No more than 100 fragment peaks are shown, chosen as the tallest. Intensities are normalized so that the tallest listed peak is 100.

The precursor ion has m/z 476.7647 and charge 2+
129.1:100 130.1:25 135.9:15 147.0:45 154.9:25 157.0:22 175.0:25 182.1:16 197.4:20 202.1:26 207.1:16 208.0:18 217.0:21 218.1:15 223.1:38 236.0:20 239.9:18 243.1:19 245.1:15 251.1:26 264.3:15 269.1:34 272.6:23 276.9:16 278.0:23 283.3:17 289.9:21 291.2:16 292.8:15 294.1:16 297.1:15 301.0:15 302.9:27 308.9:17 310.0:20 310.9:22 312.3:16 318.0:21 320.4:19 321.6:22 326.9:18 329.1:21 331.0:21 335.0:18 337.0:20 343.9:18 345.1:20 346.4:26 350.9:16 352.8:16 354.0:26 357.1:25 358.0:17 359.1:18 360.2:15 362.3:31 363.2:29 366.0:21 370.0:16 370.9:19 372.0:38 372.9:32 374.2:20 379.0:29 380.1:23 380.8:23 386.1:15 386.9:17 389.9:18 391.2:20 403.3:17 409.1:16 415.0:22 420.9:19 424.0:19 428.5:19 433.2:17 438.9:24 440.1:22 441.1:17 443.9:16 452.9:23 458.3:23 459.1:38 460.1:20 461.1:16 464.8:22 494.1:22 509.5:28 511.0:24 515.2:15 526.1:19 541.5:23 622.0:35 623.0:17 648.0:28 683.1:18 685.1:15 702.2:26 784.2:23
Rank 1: HLENQIAK
Probability correct: 40%
Next best: none of these, 60%
What each peak is: y1 147.0; y3 331.0; y4 459.1; y6 702.2; b2 251.1; b4 494.1; b5 622.0; y1-H2O 129.1; a2 223.1; b5 isotope 623.0

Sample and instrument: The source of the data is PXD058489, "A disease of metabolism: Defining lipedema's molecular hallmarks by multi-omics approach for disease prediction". Sample species: Homo sapiens. The sample: run type: fraction series; material: subcutaneous adipose tissue; fraction: gel slice 1. Proteins were cut into peptides with trypsin. Mass spectrometer: Orbitrap Fusion Lumos. MS2 resolution: low (0.5 m/z tolerance).